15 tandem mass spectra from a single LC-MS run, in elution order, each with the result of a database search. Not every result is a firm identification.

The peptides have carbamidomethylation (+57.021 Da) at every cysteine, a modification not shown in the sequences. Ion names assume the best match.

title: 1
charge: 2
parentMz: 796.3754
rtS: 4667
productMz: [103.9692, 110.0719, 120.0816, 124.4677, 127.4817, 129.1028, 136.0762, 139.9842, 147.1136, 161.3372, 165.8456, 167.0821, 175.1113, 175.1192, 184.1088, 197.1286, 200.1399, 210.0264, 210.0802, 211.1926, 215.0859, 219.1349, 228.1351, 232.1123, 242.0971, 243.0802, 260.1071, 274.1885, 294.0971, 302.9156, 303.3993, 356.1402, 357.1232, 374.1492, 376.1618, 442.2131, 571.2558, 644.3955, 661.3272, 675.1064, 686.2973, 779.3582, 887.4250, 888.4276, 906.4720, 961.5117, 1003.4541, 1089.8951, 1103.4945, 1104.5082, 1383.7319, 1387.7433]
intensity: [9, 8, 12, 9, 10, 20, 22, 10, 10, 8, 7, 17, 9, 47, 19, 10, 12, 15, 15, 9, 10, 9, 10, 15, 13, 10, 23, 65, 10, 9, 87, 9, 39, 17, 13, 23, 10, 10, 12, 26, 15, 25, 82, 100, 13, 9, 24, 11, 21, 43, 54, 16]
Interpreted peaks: 175.1192 -> y1+ +R, 274.1885 -> y2+ +V, 661.3272 -> y6+, 887.4250 -> y8+ +PE, 1103.4945 -> y10+ +TD, 260.1071 -> b2+ +QM, 374.1492 -> b3+ +N, 242.0971 -> b2-H2O+, 243.0802 -> b2-NH3+, 356.1402 -> b3-H2O+, 357.1232 -> b3-NH3+, 571.2558 -> b5-NH3+, 232.1123 -> a2+, 888.4276 -> y8+ M+1
Peptide candidates: {"QMNITDPENSADVR via the M+2 peak": 0.99}
Molecular formula: C63H104N20O26S; Explained intensity: 42%; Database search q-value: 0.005

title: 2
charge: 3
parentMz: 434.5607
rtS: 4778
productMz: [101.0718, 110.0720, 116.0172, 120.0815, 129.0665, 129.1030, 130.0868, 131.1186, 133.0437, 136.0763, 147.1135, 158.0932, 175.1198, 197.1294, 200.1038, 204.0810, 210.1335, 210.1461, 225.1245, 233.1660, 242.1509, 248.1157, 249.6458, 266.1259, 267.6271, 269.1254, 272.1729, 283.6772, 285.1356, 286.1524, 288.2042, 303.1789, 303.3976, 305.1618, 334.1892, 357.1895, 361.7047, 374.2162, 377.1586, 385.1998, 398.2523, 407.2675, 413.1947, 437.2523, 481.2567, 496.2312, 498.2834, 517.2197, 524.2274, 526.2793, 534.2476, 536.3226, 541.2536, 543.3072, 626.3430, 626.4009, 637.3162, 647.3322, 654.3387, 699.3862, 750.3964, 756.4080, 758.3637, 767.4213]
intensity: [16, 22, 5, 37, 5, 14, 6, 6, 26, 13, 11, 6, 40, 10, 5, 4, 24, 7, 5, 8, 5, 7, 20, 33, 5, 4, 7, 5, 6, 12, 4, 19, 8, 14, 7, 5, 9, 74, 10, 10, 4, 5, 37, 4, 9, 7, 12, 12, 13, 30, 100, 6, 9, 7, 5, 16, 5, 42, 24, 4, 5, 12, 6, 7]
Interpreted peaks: 175.1198 -> y1+ +R, 303.1789 -> y2+ +Q, 374.2162 -> y3+ +A, 534.2476 -> y4+ +C, 267.6271 -> y4++, 647.3322 -> y5+ +L, 129.0665 -> b2+ +GA, 266.1259 -> b3+ +H, 413.1947 -> b4+ +F, 526.2793 -> b5+ +I, 654.3387 -> b6+ +Q, 767.4213 -> b7+ +L, 158.0932 -> y1-NH3+, 286.1524 -> y2-NH3+, 357.1895 -> y3-NH3+, 517.2197 -> y4-NH3+, 758.3637 -> y6-NH3+, 248.1157 -> b3-H2O+, 637.3162 -> b6-NH3+, 750.3964 -> b7-NH3+, 101.0718 -> a2+, 385.1998 -> a4+, 498.2834 -> a5+, 626.3430 -> a6+, 200.1038 -> AQ internal, 242.1509 -> IQ internal, 285.1356 -> HF internal, 110.0720 -> H immonium, 120.0815 -> F immonium, 133.0437 -> C(cam) immonium
Peptide candidates: {"GAHFIQLCAQR via the M+1 peak": 0.99}
Molecular formula: C56H89N19O15S; Explained intensity: 67%; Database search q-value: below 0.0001

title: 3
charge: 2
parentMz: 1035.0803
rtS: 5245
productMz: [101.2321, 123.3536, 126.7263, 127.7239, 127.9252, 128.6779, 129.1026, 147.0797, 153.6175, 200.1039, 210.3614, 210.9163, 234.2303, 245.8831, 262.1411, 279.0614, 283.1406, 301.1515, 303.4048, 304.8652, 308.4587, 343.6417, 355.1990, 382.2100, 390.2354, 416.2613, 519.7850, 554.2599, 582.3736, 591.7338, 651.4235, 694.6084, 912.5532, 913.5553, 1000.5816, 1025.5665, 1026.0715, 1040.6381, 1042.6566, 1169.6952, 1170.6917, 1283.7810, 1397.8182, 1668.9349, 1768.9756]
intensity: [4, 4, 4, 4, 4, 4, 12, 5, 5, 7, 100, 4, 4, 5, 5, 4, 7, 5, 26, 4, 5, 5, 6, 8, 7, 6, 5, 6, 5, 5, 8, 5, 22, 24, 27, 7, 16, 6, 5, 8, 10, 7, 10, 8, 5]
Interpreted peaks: 262.1411 -> y2+ +DK, 390.2354 -> y3+ +K, 912.5532 -> y9+, 1040.6381 -> y10+ +K, 1169.6952 -> y11+ +E, 1397.8182 -> y13+ +N(+0.98)I, 1668.9349 -> y16+ +GDV, 200.1039 -> b2+ +QA, 301.1515 -> b3+ +T, 129.1026 -> y1-H2O+, 283.1406 -> b3-H2O+, 382.2100 -> b4-H2O+, 554.2599 -> b6-H2O+, 1025.5665 -> precursor-H2O++, 1026.0715 -> precursor-NH3++, 355.1990 -> EKP internal, 913.5553 -> y9+ M+1, 1170.6917 -> y11+ M+1
Peptide candidates: {"QATVGDVN(+0.98)IEKPGALALKDK via the M+1 peak": 0.70, "QATVGDVNIEKPGALALKDK via the M+2 peak": 0.20}

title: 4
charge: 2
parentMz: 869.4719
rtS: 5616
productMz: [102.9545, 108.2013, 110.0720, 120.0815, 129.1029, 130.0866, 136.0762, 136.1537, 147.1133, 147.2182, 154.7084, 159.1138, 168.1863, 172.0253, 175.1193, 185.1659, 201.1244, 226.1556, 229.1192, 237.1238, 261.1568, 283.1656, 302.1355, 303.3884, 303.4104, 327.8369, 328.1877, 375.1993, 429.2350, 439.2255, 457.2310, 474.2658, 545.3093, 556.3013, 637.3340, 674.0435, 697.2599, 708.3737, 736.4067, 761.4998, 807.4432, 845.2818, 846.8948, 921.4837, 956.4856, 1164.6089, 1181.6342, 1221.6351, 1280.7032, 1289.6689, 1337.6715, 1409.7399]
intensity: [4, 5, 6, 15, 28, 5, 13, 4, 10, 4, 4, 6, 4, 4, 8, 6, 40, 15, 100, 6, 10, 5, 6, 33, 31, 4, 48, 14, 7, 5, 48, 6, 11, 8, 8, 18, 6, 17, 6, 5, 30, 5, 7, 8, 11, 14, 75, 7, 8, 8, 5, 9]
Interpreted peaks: 147.1133 -> y1+ +K, 261.1568 -> y2+ +N, 375.1993 -> y3+ +N, 474.2658 -> y4+ +V, 637.3340 -> y5+ +Y, 736.4067 -> y6+ +V, 956.4856 -> y8+ +GY, 1181.6342 -> y10+ +PK, 1280.7032 -> y11+ +V, 1409.7399 -> y12+ +E, 229.1192 -> b2+ +DI, 328.1877 -> b3+ +V, 457.2310 -> b4+ +E, 556.3013 -> b5+ +V, 129.1029 -> y1-H2O+, 130.0866 -> y1-NH3+, 1164.6089 -> y10-NH3+, 201.1244 -> a2+, 429.2350 -> a4+, 226.1556 -> PK internal, 545.3093 -> PKGYV internal, 708.3737 -> PKGYVY internal, 136.0762 -> Y immonium
Peptide candidates: {"DIVEVPKGYVYVNNK via the M+1 peak": 0.99}
Molecular formula: C80H125N19O24; Explained intensity: 67%; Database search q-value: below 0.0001

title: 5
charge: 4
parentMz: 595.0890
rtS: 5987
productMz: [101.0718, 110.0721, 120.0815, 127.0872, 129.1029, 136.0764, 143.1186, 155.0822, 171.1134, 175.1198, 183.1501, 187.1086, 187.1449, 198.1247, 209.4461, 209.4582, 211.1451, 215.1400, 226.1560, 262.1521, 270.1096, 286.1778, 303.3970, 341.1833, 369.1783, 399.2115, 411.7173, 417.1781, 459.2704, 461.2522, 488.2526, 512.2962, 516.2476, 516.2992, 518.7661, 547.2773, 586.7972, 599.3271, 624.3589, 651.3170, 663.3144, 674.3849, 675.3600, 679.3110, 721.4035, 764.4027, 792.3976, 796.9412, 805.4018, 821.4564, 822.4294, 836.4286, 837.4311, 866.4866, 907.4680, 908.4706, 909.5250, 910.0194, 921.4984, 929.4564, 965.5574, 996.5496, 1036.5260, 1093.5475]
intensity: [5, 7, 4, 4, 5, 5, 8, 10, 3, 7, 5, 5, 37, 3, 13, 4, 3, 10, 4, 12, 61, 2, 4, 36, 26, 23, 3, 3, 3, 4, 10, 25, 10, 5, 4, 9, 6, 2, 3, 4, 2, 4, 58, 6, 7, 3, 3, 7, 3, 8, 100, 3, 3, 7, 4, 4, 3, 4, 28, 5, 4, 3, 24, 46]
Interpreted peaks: 624.3589 -> y5+, 866.4866 -> y7+ +EL, 965.5574 -> y8+ +V, 796.9412 -> y13++, 909.5250 -> y15++ +PK, 996.5496 -> y17++ +SS, 721.4035 -> y19+++ +AV, 215.1400 -> b2+ +TL, 286.1778 -> b3+ +A, 129.1029 -> y1-H2O+, 187.1449 -> a2+, 110.0721 -> H immonium, 120.0815 -> F immonium, 910.0194 -> y15++ M+1
Peptide candidates: {"TLAVSSPKPFVFHVELHRPSK via the M+1 peak": 0.90}
Molecular formula: C111H174N30O28; Explained intensity: 14%; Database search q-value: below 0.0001

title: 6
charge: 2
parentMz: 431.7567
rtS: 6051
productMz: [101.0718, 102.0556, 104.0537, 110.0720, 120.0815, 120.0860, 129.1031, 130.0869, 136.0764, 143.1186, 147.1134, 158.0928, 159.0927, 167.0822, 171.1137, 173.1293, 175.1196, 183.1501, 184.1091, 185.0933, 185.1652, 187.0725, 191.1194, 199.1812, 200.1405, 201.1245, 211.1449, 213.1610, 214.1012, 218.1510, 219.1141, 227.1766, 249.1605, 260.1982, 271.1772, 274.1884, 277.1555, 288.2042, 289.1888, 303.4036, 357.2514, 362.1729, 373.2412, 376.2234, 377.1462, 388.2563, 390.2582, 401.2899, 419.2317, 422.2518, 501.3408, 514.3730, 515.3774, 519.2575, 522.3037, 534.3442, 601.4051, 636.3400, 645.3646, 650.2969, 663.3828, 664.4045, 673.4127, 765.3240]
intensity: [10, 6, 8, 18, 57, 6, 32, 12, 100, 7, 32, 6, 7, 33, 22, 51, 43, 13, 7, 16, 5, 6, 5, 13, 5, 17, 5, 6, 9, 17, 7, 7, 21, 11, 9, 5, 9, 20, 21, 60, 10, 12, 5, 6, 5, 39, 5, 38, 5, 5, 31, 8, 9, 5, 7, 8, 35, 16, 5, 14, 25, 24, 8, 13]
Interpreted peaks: 147.1134 -> y1+ +K, 218.1510 -> y2+ +A, 289.1888 -> y3+ +A, 388.2563 -> y4+ +V, 501.3408 -> y5+ +I, 664.4045 -> y6+ +Y, 362.1729 -> b3+ +(+27.99)-GIY, 645.3646 -> b6+ +IVA, 129.1031 -> y1-H2O+, 130.0869 -> y1-NH3+, 200.1405 -> y2-H2O+, 201.1245 -> y2-NH3+, 271.1772 -> y3-H2O+, 171.1137 -> a2+, 376.2234 -> YIV internal, 136.0764 -> Y immonium
Peptide candidates: {"(+27.99)-GIYIVAAK": 0.90}
Molecular formula: C41H67N9O11; Precursor error: +3.3 ppm; Explained intensity: 36%; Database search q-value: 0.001

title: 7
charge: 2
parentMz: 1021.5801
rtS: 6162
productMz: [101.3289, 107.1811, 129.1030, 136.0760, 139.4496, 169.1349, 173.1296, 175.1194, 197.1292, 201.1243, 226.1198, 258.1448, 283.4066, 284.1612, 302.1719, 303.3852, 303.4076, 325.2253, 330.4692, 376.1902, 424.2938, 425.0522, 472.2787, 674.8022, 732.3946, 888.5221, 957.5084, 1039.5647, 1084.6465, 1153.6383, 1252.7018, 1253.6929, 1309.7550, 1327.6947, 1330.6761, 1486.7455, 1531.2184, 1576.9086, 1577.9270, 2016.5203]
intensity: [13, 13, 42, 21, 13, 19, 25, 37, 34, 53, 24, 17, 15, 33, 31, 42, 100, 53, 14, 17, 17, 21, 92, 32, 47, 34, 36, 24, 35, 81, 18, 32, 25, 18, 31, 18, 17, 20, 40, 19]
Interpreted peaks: 472.2787 -> y4+, 732.3946 -> y6+ +PY, 957.5084 -> y8+ +PQ, 1153.6383 -> y10+ +PV, 1252.7018 -> y11+ +V, 1576.9086 -> y14+ +PVK, 201.1243 -> b2+ +TV, 302.1719 -> b3+ +T, 888.5221 -> b8+, 1084.6465 -> b10+ +PV, 1309.7550 -> b12+ +PQ, 129.1030 -> y1-H2O+, 258.1448 -> y2-H2O+, 284.1612 -> b3-H2O+, 173.1296 -> a2+, 169.1349 -> PV-CO internal, 197.1292 -> PV internal, 226.1198 -> PQ internal, 325.2253 -> PVK internal, 424.2938 -> PVKV internal, 136.0760 -> Y immonium
Peptide candidates: {"TVTYPVKVPVPQPYPVEK via the M+1 peak": 0.90}
Molecular formula: C98H153N21O26; Explained intensity: 59%; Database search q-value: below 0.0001

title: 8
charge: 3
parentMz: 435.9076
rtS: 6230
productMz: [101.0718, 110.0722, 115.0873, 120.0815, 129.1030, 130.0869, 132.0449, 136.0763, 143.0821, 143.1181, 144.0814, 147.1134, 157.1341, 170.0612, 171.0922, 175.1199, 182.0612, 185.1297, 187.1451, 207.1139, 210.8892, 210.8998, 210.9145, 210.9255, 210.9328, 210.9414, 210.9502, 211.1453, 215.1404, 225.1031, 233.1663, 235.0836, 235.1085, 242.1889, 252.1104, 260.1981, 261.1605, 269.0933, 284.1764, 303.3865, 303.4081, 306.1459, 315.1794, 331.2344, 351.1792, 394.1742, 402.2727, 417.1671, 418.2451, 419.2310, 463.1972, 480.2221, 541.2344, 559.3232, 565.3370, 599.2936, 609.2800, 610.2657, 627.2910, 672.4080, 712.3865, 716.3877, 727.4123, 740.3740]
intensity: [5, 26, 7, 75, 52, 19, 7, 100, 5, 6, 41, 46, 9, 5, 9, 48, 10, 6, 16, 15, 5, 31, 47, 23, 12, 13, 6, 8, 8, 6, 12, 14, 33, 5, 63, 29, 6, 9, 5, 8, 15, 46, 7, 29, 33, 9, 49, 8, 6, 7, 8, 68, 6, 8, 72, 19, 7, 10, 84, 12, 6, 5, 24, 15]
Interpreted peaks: 147.1134 -> y1+ +K, 260.1981 -> y2+ +L, 331.2344 -> y3+ +A, 402.2727 -> y4+ +A, 565.3370 -> y5+ +Y, 252.1104 -> b2+ +NH, 351.1792 -> b3+ +V, 480.2221 -> b4+ +E, 627.2910 -> b5+ +F, 740.3740 -> b6+ +I, 129.1030 -> y1-H2O+, 130.0869 -> y1-NH3+, 242.1889 -> y2-H2O+, 235.0836 -> b2-NH3+, 463.1972 -> b4-NH3+, 609.2800 -> b5-H2O+, 610.2657 -> b5-NH3+, 599.2936 -> a5+, 115.0873 -> AA-CO internal, 143.0821 -> AA internal, 157.1341 -> AL-CO internal, 185.1297 -> AL internal, 207.1139 -> YA-CO internal, 233.1663 -> FI-CO internal, 235.1085 -> YA internal, 261.1605 -> FI internal, 306.1459 -> YAA internal, 419.2310 -> IYAA internal, 110.0722 -> H immonium, 120.0815 -> F immonium, 136.0763 -> Y immonium
Peptide candidates: {"NHVEFIYAALK via the M+1 peak": 0.99}
Molecular formula: C62H93N15O16; Explained intensity: 69%; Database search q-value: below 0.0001

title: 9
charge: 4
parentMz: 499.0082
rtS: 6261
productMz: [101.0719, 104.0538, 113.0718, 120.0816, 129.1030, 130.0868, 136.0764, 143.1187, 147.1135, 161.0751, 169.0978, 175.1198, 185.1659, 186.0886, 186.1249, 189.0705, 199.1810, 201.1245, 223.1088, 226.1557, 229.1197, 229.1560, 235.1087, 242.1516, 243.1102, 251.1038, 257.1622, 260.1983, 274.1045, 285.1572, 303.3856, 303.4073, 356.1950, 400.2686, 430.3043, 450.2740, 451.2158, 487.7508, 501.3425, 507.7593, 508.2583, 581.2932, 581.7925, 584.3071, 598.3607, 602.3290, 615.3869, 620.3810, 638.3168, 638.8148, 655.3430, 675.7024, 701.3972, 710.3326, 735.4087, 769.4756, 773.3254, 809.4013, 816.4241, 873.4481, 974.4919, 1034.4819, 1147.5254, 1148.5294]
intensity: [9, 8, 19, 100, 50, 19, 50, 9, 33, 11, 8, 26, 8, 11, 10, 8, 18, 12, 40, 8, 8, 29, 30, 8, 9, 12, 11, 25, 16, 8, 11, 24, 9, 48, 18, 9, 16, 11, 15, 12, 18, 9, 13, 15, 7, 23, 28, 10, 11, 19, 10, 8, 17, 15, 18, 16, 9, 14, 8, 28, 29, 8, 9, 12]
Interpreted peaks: 175.1198 -> y1+ +R, 400.2686 -> y3+ +PK, 602.3290 -> y5+ +SD, 701.3972 -> y6+ +V, 816.4241 -> y7+ +D, 873.4481 -> y8+ +G, 974.4919 -> y9+ +T, 487.7508 -> y9++, 186.0886 -> b3+ +AGG, 285.1572 -> b4+ +V, 584.3071 -> b7+ +VEA, 655.3430 -> b8+ +A, 101.0719 -> a2+, 257.1622 -> a4+, 274.1045 -> TGD internal, 136.0764 -> Y immonium
Peptide candidates: {"AGGVVEAAISYTGDVSDPKR via the M+1 peak": 0.99}
Molecular formula: C85H138N24O31; Explained intensity: 28%; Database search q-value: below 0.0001

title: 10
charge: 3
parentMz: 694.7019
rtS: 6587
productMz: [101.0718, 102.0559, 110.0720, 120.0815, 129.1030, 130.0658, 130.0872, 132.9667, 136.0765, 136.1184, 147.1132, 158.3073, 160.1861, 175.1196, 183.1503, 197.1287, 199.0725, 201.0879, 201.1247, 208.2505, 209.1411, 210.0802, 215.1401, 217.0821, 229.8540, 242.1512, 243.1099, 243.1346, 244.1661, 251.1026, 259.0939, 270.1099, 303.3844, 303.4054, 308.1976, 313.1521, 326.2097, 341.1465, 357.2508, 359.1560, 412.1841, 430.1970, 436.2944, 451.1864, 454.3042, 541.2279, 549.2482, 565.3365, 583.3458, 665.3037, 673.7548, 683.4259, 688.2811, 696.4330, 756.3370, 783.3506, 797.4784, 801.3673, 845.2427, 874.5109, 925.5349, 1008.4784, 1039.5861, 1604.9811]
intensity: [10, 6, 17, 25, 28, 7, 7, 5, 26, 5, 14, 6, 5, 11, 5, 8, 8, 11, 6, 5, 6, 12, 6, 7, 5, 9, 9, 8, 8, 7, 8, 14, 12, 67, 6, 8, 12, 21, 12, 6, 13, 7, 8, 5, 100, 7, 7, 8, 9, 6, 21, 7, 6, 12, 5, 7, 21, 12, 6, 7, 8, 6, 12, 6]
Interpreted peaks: 147.1132 -> y1+ +K, 357.2508 -> y3+ +PL, 454.3042 -> y4+ +P, 583.3458 -> y5+ +E, 696.4330 -> y6+ +L, 797.4784 -> y7+ +T, 925.5349 -> y8+ +Q, 1039.5861 -> y9+ +N, 217.0821 -> b2+ +ES, 359.1560 -> b4+ +AA, 430.1970 -> b5+ +A, 688.2811 -> b7+ +EE, 801.3673 -> b8+ +L, 129.1030 -> y1-H2O+, 130.0872 -> y1-NH3+, 436.2944 -> y4-H2O+, 565.3365 -> y5-H2O+, 199.0725 -> b2-H2O+, 270.1099 -> b3-H2O+, 341.1465 -> b4-H2O+, 412.1841 -> b5-H2O+, 541.2279 -> b6-H2O+, 783.3506 -> b8-H2O+, 102.0559 -> a1+, 197.1287 -> TL-H2O internal, 201.0879 -> AE internal, 215.1401 -> TL internal, 242.1512 -> IQ internal, 243.1099 -> QN internal, 243.1346 -> EL internal, 259.0939 -> EE internal, 308.1976 -> PPL internal, 101.0718 -> Q immonium
Peptide candidates: {"ESAAAEELIQNQTLEPPLK via the M+1 peak": 0.99}
Molecular formula: C90H149N23O33; Explained intensity: 56%; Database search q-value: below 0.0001

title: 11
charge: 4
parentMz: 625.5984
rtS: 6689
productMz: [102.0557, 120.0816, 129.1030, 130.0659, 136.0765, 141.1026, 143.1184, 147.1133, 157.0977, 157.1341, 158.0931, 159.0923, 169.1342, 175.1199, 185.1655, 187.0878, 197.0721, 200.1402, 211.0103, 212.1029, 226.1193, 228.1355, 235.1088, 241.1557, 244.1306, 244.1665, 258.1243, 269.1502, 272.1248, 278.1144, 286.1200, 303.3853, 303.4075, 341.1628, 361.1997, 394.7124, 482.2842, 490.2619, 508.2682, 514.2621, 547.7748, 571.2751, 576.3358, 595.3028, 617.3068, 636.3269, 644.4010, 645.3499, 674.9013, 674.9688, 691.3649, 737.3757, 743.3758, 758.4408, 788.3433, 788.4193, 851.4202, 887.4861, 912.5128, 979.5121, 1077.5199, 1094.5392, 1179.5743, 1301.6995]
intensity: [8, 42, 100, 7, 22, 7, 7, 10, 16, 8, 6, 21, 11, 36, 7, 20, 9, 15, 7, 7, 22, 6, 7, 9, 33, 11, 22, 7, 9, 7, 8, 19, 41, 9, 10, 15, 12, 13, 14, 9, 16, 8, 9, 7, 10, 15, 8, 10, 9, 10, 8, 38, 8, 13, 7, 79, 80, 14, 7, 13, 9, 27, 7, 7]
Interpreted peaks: 147.1133 -> y1+ +K, 576.3358 -> y5+, 691.3649 -> y6+ +D, 788.4193 -> y7+ +P, 394.7124 -> y7++, 887.4861 -> y8+ +V, 1301.6995 -> y12+, 644.4010 -> b6+, 758.4408 -> b7+ +N, 912.5128 -> b9+ +PG, 129.1030 -> y1-H2O+, 200.1402 -> y2-H2O+, 102.0557 -> E immonium, 159.0923 -> W immonium
Peptide candidates: {"IKTTSINPGWVATEIVPDETKAK via the M+1 peak": 0.90}
Molecular formula: C112H184N28O36; Explained intensity: 29%; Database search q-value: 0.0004

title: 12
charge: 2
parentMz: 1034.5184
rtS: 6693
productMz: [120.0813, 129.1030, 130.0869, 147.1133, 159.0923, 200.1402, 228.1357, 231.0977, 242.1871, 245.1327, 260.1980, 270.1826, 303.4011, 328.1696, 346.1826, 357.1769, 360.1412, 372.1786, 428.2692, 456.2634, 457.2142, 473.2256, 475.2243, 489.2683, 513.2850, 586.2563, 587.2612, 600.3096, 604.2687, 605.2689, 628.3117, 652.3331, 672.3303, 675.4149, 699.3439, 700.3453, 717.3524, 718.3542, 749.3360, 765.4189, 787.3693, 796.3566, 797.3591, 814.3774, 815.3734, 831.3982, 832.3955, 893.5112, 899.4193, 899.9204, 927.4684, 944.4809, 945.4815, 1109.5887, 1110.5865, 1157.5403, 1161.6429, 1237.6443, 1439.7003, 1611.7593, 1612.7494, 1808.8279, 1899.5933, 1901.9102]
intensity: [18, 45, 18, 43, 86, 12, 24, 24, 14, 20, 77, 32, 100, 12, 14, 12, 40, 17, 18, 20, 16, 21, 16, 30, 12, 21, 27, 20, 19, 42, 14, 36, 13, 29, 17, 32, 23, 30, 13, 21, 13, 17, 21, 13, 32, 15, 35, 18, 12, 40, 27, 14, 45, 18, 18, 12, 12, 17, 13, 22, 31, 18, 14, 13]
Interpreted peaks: 147.1133 -> y1+ +K, 260.1980 -> y2+ +I, 489.2683 -> y4+ +ND, 652.3331 -> y5+ +Y, 765.4189 -> y6+ +L, 893.5112 -> y7+ +K, 1109.5887 -> y9+ +TD, 1237.6443 -> y10+ +Q, 1439.7003 -> y12+ +SD, 1611.7593 -> y14+ +GD, 899.4193 -> y15++ +W, 270.1826 -> b3+ +VGI, 456.2634 -> b4+ +W, 513.2850 -> b5+ +G, 628.3117 -> b6+ +D, 130.0869 -> y1-NH3+, 699.3439 -> b13-H2O++, 129.1030 -> a2+, 242.1871 -> a3+, 428.2692 -> a4+, 159.0923 -> W immonium, 899.9204 -> y15++ M+1, 1110.5865 -> y9+ M+1, 1612.7494 -> y14+ M+1
Peptide candidates: {"VGIWGDSDQTDKLYNDIK via the M+1 peak": 0.99}
Molecular formula: C91H139N23O32; Explained intensity: 42%; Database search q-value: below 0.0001

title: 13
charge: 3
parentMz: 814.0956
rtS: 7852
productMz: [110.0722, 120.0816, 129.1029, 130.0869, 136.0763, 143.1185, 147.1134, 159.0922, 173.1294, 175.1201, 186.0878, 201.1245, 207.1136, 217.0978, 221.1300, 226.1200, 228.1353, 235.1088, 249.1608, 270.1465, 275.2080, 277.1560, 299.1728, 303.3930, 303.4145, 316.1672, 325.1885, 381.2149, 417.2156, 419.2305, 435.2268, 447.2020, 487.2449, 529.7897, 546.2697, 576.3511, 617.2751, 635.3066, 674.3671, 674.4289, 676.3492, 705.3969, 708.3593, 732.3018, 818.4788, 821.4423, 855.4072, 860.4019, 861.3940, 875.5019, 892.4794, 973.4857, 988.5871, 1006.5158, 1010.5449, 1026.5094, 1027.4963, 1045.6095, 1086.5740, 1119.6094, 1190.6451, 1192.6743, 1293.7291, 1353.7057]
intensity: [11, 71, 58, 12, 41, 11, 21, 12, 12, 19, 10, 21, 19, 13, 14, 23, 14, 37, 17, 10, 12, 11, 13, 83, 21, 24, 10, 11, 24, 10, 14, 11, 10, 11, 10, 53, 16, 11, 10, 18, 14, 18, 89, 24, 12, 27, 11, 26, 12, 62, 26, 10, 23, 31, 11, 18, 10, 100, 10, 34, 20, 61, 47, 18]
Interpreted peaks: 147.1134 -> y1+ +K, 381.2149 -> y3+ +SF, 708.3593 -> y6+ +PTE, 821.4423 -> y7+ +L, 892.4794 -> y8+ +A, 1006.5158 -> y9+ +N, 1119.6094 -> y10+ +L, 1190.6451 -> y11+ +A, 1353.7057 -> y12+ +Y, 617.2751 -> b5+, 732.3018 -> b6+ +D, 860.4019 -> b7+ +K, 973.4857 -> b8+ +I, 487.2449 -> b8++, 1086.5740 -> b9+ +I, 129.1029 -> y1-H2O+, 130.0869 -> y1-NH3+, 277.1560 -> y2-NH3+, 1010.5449 -> y18-NH3++, 299.1728 -> ALN internal, 120.0816 -> F immonium, 136.0763 -> Y immonium
Peptide candidates: {"MRDVDDKIIYALNALPTESFK via the M+1 peak": 0.99}
Molecular formula: C109H175N27O34S; Explained intensity: 38%; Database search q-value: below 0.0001

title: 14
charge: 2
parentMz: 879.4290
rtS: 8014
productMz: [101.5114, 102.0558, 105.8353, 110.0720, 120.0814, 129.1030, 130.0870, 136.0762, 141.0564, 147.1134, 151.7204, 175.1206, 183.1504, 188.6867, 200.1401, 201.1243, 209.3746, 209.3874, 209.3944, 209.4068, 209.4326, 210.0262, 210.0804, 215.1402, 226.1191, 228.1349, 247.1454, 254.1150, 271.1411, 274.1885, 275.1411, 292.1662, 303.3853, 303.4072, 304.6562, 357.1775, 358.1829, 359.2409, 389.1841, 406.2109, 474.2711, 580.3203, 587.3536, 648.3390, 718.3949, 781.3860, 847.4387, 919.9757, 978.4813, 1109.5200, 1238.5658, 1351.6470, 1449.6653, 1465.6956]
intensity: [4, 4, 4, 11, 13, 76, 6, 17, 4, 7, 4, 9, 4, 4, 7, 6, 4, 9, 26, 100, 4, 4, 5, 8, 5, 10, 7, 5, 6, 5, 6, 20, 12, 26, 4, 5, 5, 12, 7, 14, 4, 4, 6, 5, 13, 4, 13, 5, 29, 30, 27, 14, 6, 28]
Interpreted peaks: 175.1206 -> y1+ +R, 359.2409 -> y3+ +AL, 474.2711 -> y4+ +D, 587.3536 -> y5+ +I, 718.3949 -> y6+ +M, 847.4387 -> y7+ +E, 978.4813 -> y8+ +M, 1109.5200 -> y9+ +M, 1238.5658 -> y10+ +E, 1351.6470 -> y11+ +L, 1465.6956 -> y12+ +N, 292.1662 -> b2+ +YK, 406.2109 -> b3+ +N, 648.3390 -> b5+ +LE, 275.1411 -> b2-NH3+, 389.1841 -> b3-NH3+, 357.1775 -> NLE internal, 102.0558 -> E immonium, 136.0762 -> Y immonium
Peptide candidates: {"YKNLEMMEMIDALR via the M+1 peak": 0.99}
Molecular formula: C75H125N19O23S3; Explained intensity: 39%; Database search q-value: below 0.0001

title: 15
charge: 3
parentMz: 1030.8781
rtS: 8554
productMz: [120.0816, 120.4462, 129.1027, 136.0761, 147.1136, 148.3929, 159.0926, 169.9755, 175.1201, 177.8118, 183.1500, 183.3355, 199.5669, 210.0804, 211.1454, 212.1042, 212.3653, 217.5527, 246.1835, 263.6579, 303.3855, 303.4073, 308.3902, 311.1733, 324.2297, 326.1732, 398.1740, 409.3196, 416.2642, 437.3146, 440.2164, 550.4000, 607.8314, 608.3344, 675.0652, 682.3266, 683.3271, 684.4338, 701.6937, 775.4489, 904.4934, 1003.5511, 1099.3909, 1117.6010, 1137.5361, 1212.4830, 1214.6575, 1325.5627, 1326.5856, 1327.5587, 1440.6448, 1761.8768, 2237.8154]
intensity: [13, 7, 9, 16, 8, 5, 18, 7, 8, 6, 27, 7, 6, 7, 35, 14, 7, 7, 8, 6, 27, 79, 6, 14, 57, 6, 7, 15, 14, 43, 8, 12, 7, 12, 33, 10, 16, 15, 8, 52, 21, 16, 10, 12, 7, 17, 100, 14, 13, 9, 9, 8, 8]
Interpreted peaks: 175.1201 -> y1+ +R, 416.2642 -> y3+ +IQ, 775.4489 -> y6+ +PYV, 904.4934 -> y7+ +E, 1117.6010 -> y9+ +NV, 1214.6575 -> y10+ +P, 607.8314 -> y10++, 211.1454 -> b2+ +IP, 324.2297 -> b3+ +I, 437.3146 -> b4+ +I, 550.4000 -> b5+ +L, 1761.8768 -> b15+, 183.1500 -> a2+, 409.3196 -> a4+, 212.1042 -> PN internal, 311.1733 -> PNV internal, 326.1732 -> VEP internal, 440.2164 -> PNVE internal, 136.0761 -> Y immonium, 159.0926 -> W immonium, 608.3344 -> y10++ M+1
Peptide candidates: {"IPIILPMWHEGMDDLLPNVEPYVIQR via the M+2 peak": 0.90}
Molecular formula: C143H222N34O38S2; Explained intensity: 55%; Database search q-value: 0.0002

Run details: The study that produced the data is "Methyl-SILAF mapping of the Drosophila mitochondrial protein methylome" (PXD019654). The sample under study is from Drosophila melanogaster. Protease for the digest: trypsin. Frag. method: HCD.